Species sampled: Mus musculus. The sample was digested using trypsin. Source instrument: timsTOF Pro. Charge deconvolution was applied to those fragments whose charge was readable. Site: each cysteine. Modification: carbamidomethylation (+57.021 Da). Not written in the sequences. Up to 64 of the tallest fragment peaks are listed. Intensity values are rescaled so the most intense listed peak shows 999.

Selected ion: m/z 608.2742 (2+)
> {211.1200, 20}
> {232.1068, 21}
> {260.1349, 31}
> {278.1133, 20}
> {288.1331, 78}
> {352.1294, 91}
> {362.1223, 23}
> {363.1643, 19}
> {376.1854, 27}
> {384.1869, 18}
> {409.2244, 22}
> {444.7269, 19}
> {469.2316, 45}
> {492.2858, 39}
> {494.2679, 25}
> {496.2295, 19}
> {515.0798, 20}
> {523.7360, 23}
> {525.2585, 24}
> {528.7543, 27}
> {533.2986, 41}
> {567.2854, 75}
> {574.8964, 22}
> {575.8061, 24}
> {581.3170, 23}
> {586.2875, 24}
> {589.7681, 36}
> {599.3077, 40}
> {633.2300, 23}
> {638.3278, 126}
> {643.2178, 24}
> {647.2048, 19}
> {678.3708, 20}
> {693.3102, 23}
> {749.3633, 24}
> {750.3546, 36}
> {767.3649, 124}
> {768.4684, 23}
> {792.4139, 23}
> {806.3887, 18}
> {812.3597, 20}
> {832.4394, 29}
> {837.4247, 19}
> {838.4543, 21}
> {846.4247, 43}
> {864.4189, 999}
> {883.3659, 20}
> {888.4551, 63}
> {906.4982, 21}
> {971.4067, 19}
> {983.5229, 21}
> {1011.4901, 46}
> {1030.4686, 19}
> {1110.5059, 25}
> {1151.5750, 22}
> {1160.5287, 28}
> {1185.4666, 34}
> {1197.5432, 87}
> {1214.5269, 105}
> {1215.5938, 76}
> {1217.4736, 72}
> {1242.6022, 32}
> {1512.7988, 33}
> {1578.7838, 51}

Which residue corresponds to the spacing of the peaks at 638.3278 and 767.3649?
The gap amounts to 129.0371; the matching residue is glutamate (E) at residue mass 129.0426.

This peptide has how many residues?
Number of residues: 11.

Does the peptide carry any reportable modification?
Yes. To report: oxidation on M1.

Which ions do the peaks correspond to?
b(3)-CH4SO+ 288.1331, b(3)+ 352.1294, y(7)++ 384.1869, y(3)+ 409.2244, y(5)+ 567.2854, y(6)+ 638.3278, y(7)-H2O+ 749.3633, y(7)-NH3+ 750.3546, y(7)+ 767.3649, y(8)-H2O+ 846.4247, y(8)+ 864.4189, y(9)+ 1011.4901

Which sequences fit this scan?
1. M(ox)GFPEAASSFR (confidence 99%)

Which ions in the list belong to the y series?
y3, y5, y6, y7, y8 and y9.

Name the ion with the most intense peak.
The peak at m/z 864.4189 comes from y(8)+, that is, the last 8 residues (PEAASSFR), charge 1+.

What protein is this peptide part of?
Sterol carrier protein 2 (Scp2, P32020), residues 405 to 415.

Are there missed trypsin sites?
It has none.